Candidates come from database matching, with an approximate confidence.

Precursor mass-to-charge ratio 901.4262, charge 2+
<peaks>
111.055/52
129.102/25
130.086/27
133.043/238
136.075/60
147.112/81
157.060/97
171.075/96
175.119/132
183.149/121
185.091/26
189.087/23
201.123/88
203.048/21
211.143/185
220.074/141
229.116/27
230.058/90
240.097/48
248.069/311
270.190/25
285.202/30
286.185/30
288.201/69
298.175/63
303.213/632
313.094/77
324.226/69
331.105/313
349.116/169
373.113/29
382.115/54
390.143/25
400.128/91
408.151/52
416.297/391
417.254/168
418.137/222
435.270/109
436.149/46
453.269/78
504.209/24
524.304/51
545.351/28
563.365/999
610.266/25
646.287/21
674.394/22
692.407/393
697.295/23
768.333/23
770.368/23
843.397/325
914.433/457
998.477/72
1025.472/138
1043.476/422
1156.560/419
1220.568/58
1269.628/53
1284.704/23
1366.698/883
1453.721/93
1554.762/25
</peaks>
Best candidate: C[+57.0215]STSPLLEAC[+47.9847]EFLRK (90%)
Modified residues: carbamidomethylation on C1 and trioxidation on C10
Calculated monoisotopic mass: 1800.8386 Da
Bond coverage: 13 of 14
Organism: Homo sapiens
Residues the ladder does not order: C1-S2
Assignments:
<peaks>
111.055/52 [none]
129.102/25 [y1-H2O]
130.086/27 [y1-NH3]
133.043/238 [a1]
136.075/60 [none]
147.112/81 [y1]
157.060/97 [none]
171.075/96 [internal-ST-H2O]
175.119/132 [none]
183.149/121 [internal-PL-CO]
185.091/26 [internal-SP]
189.087/23 [internal-ST]
201.123/88 [none]
203.048/21 [none]
211.143/185 [internal-PL]
220.074/141 [a2]
229.116/27 [none]
230.058/90 [b2-H2O]
240.097/48 [none]
248.069/311 [b2]
270.190/25 [internal-LR]
285.202/30 [y2-H2O]
286.185/30 [y2-NH3]
288.201/69 [none]
298.175/63 [internal-SPL]
303.213/632 [y2]
313.094/77 [none]
324.226/69 [internal-PLL]
331.105/313 [b3-H2O]
349.116/169 [b3]
373.113/29 [none]
382.115/54 [none]
390.143/25 [none]
400.128/91 [none]
408.151/52 [a4]
416.297/391 [y3]
417.254/168 [none]
418.137/222 [b4-H2O]
435.270/109 [none]
436.149/46 [b4]
453.269/78 [internal-PLLE]
504.209/24 [none]
524.304/51 [internal-PLLEA]
545.351/28 [y4-H2O]
563.365/999 [y4]
610.266/25 [none]
646.287/21 [b6]
674.394/22 [y5-H2O]
692.407/393 [y5]
697.295/23 [none]
768.333/23 [none]
770.368/23 [none]
843.397/325 [y6]
914.433/457 [y7]
998.477/72 [none]
1025.472/138 [y8-H2O]
1043.476/422 [y8]
1156.560/419 [y9]
1220.568/58 [none]
1269.628/53 [y10]
1284.704/23 [none]
1366.698/883 [y11]
1453.721/93 [y12]
1554.762/25 [y13]
</peaks>

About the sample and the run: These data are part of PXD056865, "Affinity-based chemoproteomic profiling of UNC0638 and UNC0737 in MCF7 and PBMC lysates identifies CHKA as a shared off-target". Material from Homo sapiens was analysed. Recorded for this sample: strain: peripheral blood mononuclear cells; material: whole cell lysate; extract: affinity pull-down on immobilised UNC0965 (biotinylated UNC0638). Proteins were cut into peptides with trypsin. Acquisition instrument: Q Exactive. Fragment m/z values are singly charged equivalents where a charge could be assigned, and as recorded otherwise.